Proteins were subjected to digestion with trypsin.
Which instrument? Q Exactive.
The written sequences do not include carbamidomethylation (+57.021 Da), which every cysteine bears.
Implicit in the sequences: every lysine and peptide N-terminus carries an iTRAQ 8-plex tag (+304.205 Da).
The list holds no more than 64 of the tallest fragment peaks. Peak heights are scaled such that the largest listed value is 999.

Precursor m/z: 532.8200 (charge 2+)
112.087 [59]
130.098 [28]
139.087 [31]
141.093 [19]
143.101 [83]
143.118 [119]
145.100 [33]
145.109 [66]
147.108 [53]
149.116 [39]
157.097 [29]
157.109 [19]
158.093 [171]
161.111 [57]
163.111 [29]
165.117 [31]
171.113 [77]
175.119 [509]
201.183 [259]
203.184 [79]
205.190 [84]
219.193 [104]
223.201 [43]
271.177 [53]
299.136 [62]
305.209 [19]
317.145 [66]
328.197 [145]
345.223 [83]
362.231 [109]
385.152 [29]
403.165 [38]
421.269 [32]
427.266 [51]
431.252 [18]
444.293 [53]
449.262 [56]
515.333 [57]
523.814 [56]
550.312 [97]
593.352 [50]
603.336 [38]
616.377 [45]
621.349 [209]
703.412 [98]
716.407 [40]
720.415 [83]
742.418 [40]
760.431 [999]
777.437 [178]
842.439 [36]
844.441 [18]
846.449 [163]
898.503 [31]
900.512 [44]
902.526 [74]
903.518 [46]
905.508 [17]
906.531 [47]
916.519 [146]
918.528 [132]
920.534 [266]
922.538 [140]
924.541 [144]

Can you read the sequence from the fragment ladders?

At charge 2+, a precursor m/z of 532.8200 gives a neutral mass of 1063.625 Da.

y ladder, starting at 19.018 for water plus a proton, read from the C-terminus:
y1 175.119: +156.101 = R
y3 345.223: +170.104 = a gap that fits A + V, or G + L/I (order open)
y4 444.293: +99.070 = V
y5 515.333: +71.040 = A
y6 616.377: +101.044 = T
y7 703.412: +87.035 = S
What remains between the final y ion and the whole peptide (MH+)? 361.22 = G with the terminal +304.21

b series, N-terminal residue first, counted from a proton (1.007):
b1 362.231: +361.224 = G with the terminal +304.21
b2 449.262: +87.031 = S
b3 550.312: +101.050 = T
b4 621.349: +71.037 = A
b5 720.415: +99.066 = V
b6 777.437: +57.022 = G
From the final b ion to the whole peptide (MH+ minus water): 269.19 = a gap that fits L/I + R (order open)

Joining the ladders at b 777.437 and y 175.119: 113.08 = L/I

For the matched peptide, GSTAVGIR, the calculated mass is 1063.629 Da. Caveat: nothing in these steps tells L from I.

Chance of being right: 99%
Identified fragments: immonium R-NH3 at 112.087; y1-H2O at 157.109; y1-NH3 at 158.093; y1 at 175.119; y2-NH3 at 271.177; cleaved tag at 305.209; y3-NH3 at 328.197; y3 at 345.223; b1 at 362.231; a2 at 421.269; y4-NH3 at 427.266; b2-H2O at 431.252; y4 at 444.293; b2 at 449.262; y5 at 515.333; precursor-H2O(2+) at 523.814; b3 at 550.312; a4 at 593.352; b4-H2O at 603.336; y6 at 616.377; b4 at 621.349; y7 at 703.412; b5 at 720.415; b6 at 777.437